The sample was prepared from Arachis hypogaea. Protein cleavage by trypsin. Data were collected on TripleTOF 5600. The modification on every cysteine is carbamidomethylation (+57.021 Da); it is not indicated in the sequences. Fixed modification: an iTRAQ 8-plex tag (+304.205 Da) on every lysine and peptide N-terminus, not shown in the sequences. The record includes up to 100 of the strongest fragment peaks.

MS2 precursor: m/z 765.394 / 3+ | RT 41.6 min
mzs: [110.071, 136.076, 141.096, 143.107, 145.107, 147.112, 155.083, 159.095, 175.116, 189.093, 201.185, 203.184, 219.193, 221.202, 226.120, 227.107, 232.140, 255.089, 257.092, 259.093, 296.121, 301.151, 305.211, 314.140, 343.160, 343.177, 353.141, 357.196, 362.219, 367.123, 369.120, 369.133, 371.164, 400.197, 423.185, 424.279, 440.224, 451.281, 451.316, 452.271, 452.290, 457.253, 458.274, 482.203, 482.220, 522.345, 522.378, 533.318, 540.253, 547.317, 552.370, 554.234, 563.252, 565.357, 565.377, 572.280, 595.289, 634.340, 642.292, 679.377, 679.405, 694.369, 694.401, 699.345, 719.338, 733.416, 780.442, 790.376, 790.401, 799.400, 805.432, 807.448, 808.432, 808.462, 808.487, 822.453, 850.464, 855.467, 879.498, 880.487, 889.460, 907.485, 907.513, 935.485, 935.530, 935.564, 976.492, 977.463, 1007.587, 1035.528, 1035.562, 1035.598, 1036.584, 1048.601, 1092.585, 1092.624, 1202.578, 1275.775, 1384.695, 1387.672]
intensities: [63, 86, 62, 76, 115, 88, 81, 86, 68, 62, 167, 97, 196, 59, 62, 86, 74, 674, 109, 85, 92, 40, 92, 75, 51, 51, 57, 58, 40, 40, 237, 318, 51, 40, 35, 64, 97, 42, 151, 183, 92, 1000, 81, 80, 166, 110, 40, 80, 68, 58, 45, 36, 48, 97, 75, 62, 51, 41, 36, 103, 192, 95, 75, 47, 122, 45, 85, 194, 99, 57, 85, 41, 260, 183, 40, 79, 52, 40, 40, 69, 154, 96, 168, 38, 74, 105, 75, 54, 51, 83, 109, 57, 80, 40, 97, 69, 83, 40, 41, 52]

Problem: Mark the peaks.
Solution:
| m/z | ion |
|---|---|
| 175.12 | y_1 |
| 232.14 | y_2 |
| 305.21 | intact tag |
| 343.16 | internal-NEV |
| 343.18 | y_3-NH3 |
| 424.28 | a_1 |
| 440.22 | y_4-NH3 |
| 457.25 | y_4 |
| 565.36 | b_2 |
| 572.28 | y_5 |
| 679.41 | b_3 |
| 719.34 | y_6 |
| 790.38 | y_7 |
| 799.40 | y_15-H2O^2 |
| 808.46 | b_4 |
| 889.46 | y_8 |
| 907.51 | b_5 |
| 976.49 | y_9 |
| 1035.56 | b_6 |
| 1092.59 | b_7 |
| 1202.58 | y_11 |
| 1387.67 | y_13 |

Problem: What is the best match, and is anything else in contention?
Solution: FLNEVQGPESVAFDPQGR - 0.99

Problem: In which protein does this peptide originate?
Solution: Strictosidine synthase conserved region domain-containing protein (Ahy_B03g067198, A0A445A659), residues 64 to 81 (shared; other genes: 1).

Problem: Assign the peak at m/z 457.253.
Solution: The ion at m/z 457.253 is y_4, corresponding to the last 4 residues (PQGR), charge 1+.

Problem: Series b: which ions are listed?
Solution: b2, b3, b4, b5, b6 and b7.